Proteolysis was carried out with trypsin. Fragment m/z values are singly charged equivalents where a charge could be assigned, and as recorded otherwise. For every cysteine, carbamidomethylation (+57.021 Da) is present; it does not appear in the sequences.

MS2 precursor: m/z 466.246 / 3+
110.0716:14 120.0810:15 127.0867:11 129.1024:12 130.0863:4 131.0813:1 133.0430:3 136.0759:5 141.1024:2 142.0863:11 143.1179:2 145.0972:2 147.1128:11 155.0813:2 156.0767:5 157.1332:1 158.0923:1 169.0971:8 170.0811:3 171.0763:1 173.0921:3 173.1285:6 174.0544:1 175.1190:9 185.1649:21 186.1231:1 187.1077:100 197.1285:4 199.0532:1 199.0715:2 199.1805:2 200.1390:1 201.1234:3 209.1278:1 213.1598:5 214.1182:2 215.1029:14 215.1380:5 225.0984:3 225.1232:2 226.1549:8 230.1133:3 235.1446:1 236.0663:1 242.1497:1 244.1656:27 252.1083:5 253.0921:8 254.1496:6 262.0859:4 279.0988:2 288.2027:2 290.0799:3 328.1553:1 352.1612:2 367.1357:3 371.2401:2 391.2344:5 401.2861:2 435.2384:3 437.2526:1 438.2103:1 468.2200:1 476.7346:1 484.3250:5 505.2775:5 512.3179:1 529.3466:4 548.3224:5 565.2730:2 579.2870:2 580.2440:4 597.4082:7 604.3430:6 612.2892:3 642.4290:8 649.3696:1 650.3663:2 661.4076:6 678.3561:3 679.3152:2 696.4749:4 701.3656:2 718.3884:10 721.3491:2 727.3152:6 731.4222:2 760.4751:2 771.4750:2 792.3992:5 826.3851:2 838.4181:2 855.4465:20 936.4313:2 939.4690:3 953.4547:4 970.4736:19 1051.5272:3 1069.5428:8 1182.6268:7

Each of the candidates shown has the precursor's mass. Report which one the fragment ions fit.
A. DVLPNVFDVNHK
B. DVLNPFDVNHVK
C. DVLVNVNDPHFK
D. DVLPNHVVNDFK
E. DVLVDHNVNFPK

E, namely DVLVDHNVNFPK.

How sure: 0.99
Peak identities: 147.1128 = y1 +K | 244.1656 = y2 +P | 391.2344 = y3 +F | 505.2775 = y4 +N | 604.3430 = y5 +V | 718.3884 = y6 +N | 855.4465 = y7 +H | 970.4736 = y8 +D | 1069.5428 = y9 +V | 1182.6268 = y10 +L | 215.1029 = b2 +DV | 129.1024 = y1-18 | 130.0863 = y1-17 | 226.1549 = y2-18 | 701.3656 = y6-17 | 838.4181 = y7-17 | 953.4547 = y8-17 | 476.7346 = y8-18(2+) | 1051.5272 = y9-18 | 187.1077 = a2 | 185.1649 = internal VL-28 | 186.1231 = internal NV-28 | 213.1598 = internal VL | 214.1182 = internal NV | 225.0984 = internal DH-28 | 252.1083 = internal HN | 253.0921 = internal DH | 352.1612 = internal VDH | 367.1357 = internal DHN | 110.0716 = Imm-H | 120.0810 = Imm-F